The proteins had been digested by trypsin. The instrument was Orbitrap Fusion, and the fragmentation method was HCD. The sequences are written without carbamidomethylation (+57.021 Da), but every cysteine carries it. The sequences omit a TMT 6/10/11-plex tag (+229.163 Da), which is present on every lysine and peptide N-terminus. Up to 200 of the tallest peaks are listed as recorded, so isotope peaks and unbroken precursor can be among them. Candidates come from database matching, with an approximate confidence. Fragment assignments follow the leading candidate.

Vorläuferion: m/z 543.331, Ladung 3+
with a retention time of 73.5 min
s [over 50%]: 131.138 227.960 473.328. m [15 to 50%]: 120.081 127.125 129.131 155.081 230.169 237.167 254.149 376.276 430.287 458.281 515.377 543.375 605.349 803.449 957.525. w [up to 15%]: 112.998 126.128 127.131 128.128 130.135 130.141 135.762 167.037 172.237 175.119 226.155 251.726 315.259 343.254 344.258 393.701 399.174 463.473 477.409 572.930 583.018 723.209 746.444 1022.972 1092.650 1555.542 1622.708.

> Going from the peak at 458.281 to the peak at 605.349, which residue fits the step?
For a gap of 147.068, the match is phenylalanine (F), with residue mass 147.068.

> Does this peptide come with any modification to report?
No modification to report.

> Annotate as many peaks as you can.
mz,ion
473.328,y2
131.138,reporter ion
230.169,tag ion
605.349,b3
458.281,b2
155.081,int PG
376.276,y1
127.125,reporter ion
957.525,b7
129.131,reporter ion
120.081,Imm-F
430.287,a2
254.149,int PGV
803.449,b5
237.167,y2(2+)
126.128,reporter ion
130.135,reporter ion
128.128,reporter ion
315.259,a1
127.131,reporter ion
130.141,reporter ion
343.254,b1

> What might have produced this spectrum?
  IDFPTPGVVPK (99%)